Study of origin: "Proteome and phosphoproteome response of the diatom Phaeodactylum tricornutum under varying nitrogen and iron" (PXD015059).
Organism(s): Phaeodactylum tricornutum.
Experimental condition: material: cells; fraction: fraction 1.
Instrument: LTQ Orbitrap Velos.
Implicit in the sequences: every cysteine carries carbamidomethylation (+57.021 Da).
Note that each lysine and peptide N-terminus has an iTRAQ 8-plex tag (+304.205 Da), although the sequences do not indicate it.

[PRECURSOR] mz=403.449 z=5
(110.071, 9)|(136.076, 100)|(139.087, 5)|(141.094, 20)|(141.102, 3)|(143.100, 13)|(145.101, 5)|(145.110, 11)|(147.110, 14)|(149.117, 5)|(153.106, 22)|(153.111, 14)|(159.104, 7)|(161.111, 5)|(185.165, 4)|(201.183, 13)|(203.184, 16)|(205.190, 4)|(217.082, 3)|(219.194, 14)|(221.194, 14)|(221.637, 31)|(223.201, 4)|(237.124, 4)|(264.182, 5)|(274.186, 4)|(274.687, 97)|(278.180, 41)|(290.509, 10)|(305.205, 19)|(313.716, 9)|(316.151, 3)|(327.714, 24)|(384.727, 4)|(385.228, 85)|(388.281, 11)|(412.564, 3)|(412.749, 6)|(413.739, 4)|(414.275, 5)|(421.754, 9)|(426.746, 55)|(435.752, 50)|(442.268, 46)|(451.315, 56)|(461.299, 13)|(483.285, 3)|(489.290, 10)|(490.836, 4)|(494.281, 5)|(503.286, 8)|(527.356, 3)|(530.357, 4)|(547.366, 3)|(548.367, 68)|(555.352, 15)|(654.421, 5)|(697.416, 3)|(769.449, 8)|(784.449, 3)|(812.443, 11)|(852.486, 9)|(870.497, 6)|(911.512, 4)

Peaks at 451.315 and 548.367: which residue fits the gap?
The separation is 97.052, consistent with proline (P) at residue mass 97.053.

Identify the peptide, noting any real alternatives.
HLVDTYKPK, 0.99

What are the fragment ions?
451.315 y1, 548.367 y2, 274.687 y2 2+, 490.836 y3 2+, 442.268 b1, 221.637 b1 2+, 555.352 b2, 278.180 b2 2+, 654.421 b3, 327.714 b3 2+, 769.449 b4, 385.228 b4 2+, 870.497 b5, 435.752 b5 2+, 489.290 b7 3+, 530.357 y2-H2O, 852.486 b5-H2O, 426.746 b5-H2O 2+, 414.275 a1, 527.356 a2, 217.082 int(DT), 316.151 int(VDT), 697.416 int(TYK), 812.443 int(DTYK), 110.071 Imm-H, 136.076 Imm-Y

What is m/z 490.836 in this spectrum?
Ion: y3 2+. m/z: 490.836. Corresponds to the last 3 residues (KPK), charge 2+.

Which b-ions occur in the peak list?
b1, b2, b3, b4, b5 and b7.

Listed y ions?
y1, y2 and y3.